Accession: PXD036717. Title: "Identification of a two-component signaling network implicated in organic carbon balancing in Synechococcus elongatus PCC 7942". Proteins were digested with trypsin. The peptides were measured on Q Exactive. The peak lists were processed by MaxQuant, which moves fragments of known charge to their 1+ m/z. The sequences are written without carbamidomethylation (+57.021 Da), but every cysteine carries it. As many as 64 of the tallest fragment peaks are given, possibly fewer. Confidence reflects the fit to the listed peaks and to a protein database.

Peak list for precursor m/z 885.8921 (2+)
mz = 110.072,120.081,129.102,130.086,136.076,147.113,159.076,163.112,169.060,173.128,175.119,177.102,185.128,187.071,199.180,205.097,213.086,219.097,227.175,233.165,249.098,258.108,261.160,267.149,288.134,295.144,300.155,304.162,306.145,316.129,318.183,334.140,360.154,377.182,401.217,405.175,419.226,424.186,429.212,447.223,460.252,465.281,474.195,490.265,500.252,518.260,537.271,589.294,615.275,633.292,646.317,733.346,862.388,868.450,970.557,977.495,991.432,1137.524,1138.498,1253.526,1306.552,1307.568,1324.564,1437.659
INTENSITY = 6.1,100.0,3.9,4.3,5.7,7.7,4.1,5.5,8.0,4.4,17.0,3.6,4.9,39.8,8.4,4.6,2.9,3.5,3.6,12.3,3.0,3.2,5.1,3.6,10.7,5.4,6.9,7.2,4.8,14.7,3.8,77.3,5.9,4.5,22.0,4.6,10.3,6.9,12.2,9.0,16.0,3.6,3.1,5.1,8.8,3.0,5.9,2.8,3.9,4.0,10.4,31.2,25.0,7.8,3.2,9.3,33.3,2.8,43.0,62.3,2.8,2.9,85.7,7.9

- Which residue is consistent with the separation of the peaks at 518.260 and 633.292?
  The separation is 115.032, consistent with aspartate (D) at residue mass 115.027.

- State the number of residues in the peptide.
  16 residues.

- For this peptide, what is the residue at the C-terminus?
  Residue: arginine (R).

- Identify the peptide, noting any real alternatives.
  1. EGFIADFEESGEGVQ[Deamidated]R | 99%

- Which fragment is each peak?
  120.081 → imm. F
159.076 → a2+
169.060 → b2-H2O+
175.119 → y1+
177.102 → internal GF-CO
185.128 → internal IA
187.071 → b2+
205.097 → internal GF
233.165 → internal FI-CO
261.160 → internal FI
300.155 → internal IAD
304.162 → y2+
306.145 → a3+
316.129 → b3-H2O+
318.183 → internal GFI
334.140 → b3+
419.226 → a4+
429.212 → b4-H2O+
447.223 → b4+
460.252 → y4+
490.265 → a5+
500.252 → b5-H2O+
518.260 → b5+
589.294 → y5+
615.275 → b6-H2O+
633.292 → b6+
646.317 → y6+
733.346 → y7+
862.388 → y8+
991.432 → y9+
1138.498 → y10+
1253.526 → y11+
1306.552 → y12-H2O+
1324.564 → y12+
1437.659 → y13+